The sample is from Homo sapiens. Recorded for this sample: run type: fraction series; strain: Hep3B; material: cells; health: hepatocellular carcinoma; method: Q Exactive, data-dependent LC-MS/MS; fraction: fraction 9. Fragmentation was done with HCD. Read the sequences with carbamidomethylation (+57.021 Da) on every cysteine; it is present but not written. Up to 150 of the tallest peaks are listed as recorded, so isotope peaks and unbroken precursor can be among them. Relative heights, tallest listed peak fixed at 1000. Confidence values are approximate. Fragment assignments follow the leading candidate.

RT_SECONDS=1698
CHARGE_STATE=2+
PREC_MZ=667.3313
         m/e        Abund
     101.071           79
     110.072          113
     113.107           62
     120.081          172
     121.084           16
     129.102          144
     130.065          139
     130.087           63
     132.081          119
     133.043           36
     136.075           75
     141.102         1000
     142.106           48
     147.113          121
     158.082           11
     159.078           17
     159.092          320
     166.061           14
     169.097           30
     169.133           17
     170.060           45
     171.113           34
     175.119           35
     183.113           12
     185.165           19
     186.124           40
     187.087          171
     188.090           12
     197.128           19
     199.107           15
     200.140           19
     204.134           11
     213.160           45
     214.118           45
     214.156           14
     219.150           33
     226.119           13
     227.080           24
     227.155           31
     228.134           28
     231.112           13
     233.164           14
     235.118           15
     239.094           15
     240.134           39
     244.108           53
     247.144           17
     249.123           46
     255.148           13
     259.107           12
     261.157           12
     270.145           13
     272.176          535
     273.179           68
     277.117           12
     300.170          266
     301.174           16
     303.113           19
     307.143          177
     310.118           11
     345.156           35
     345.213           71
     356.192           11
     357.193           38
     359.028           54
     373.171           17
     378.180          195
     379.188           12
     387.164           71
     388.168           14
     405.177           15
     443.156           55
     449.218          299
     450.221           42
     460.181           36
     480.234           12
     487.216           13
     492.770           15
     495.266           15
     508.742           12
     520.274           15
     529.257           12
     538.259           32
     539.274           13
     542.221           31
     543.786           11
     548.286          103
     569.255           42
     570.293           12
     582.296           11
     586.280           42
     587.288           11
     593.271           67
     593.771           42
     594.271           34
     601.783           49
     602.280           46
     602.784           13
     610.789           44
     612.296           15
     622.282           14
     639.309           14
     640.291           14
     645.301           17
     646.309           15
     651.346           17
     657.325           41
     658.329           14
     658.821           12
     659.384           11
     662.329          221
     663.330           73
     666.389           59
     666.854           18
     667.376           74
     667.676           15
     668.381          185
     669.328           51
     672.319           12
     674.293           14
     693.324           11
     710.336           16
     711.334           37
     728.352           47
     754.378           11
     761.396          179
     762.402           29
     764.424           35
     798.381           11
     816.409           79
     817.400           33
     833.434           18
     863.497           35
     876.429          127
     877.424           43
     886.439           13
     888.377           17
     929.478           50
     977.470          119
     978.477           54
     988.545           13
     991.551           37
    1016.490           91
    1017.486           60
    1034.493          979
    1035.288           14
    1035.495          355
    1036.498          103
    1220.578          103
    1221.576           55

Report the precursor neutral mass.
With 1.00728 as the proton mass, (m/z − 1.00728) × 2 = 1332.648 Da.

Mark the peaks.
y10	1034.49
a2	272.18
y10 isotope	1035.50
imm(W)	159.09
y4	449.22
b2	300.17
y6	662.33
y3	378.18
y7	761.40
y2	307.14
y1-H2O	129.10
y8	876.43
y1	147.11
y9	977.47
y11	1220.58
y5	548.29
y10 2nd isotope	1036.50
y10-H2O	1016.49
y6 isotope	663.33
a2 isotope	273.18
y1-NH3	130.09
y10-H2O isotope	1017.49
y11 isotope	1221.58
y9 isotope	978.48
internal-WG	244.11
y11-H2O^2	601.78
y11-H2O^2 isotope	602.28
internal-VN	214.12
y11^2	610.79
y8 isotope	877.42
y4 isotope	450.22
internal-VN-CO	186.12
b3	357.19
imm(C(cam))	133.04
internal-WGTD	460.18
internal-WGT	345.16
internal-VA	171.11
y7 isotope	762.40
internal-AAC	303.11
internal-GTDV	373.17
y6-NH3	645.30
internal-GT	159.08
b2 isotope	301.17
y6-NH3 isotope	646.31
y11-H2O^2 2nd isotope	602.78
y9-H2O^2	480.23
y10-H2O^2	508.74
y3 isotope	379.19
prec-NH3^2	658.82
internal-NVAA	356.19

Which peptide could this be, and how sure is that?
IWGTDVNVAACK
Reliability: 99%

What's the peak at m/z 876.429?
m/z 876.429 is labelled y8, which refers to the last 8 residues (DVNVAACK), charge 1+.

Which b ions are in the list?
b2 and b3.